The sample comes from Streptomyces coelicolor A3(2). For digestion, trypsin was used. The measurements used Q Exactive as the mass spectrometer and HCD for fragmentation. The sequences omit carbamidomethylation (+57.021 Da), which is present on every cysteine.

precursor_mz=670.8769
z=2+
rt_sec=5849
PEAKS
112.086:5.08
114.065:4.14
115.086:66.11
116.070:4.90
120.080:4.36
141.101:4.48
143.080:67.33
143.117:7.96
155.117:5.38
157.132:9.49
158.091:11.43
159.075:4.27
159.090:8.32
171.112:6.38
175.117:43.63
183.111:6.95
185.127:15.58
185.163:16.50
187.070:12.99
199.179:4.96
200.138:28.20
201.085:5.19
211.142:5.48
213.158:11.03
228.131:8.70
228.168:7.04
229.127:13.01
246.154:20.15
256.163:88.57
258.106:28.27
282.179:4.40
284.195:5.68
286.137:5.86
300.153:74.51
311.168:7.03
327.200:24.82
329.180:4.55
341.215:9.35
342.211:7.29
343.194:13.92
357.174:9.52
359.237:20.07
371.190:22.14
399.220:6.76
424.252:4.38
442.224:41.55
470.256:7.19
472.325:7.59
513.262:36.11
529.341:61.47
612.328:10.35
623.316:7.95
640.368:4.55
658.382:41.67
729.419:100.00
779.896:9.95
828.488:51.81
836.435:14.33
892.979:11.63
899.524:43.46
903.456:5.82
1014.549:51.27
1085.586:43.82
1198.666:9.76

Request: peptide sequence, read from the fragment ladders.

Converting the precursor at m/z 670.8769 (2+) to neutral mass gives 1339.739 Da.

y ladder from the C-terminus, baseline water + proton = 19.018:
y1 175.117: +156.099 = R
y2 246.154: +71.037 = A
y3 359.237: +113.083 = L/I
y4 472.325: +113.088 = L/I
y5 529.341: +57.016 = G
y6 658.382: +129.041 = E
y7 729.419: +71.037 = A
y8 828.488: +99.069 = V
y9 899.524: +71.036 = A
y10 1014.549: +115.025 = D
y11 1085.586: +71.037 = A
y12 1198.666: +113.080 = L/I
Spacing between the final y ion and MH+: 142.08 = a gap consistent with A + A

We read the b series from the N-terminus, starting from a proton (1.007):
b ion 143.080: +142.073 = a gap consistent with A + A
b ion 256.163: +113.083 = L/I
b ion 327.200: +71.037 = A
b ion 442.224: +115.024 = D
b ion 513.262: +71.038 = A
b ion 612.328: +99.066 = V

From these steps alone: (142.073 Da)LADAVAEGLLAR. Leu and Ile weigh the same, so both are written L.

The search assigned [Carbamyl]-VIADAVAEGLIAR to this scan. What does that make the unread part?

The gap of 142.073 is [Carbamyl]-V, calculated 142.074.
Whole peptide: calculated 1339.746 Da, measured 1339.739.

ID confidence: 0.90
Annotated peaks:
  729.419 y7
  256.163 b2
  300.153 int. IAD
  143.080 b1
  115.086 a1
  529.341 y5
  828.488 y8
  1014.549 y10
  1085.586 y11
  175.117 y1
  899.524 y9
  658.382 y6
  442.224 b4
  513.262 b5
  258.106 int. ADA
  327.200 b3
  371.190 int. IADA
  246.154 y2
  359.237 y3
  185.127 int. IA
  229.127 y2-NH3
  187.070 int. AD
  158.091 y1-NH3
  612.328 b6
  1198.666 y12
  357.174 int. ADAV
  157.132 int. IA-CO
  143.117 int. AV-CO
  472.325 y4
  342.211 y3-NH3
  228.168 a2
  171.112 int. AV
  286.137 int. DAV
  284.195 int. GLI
  201.085 int. AE
  112.086 imm(R-NH3)
  640.368 y6-H2O
  159.075 int. AD-CO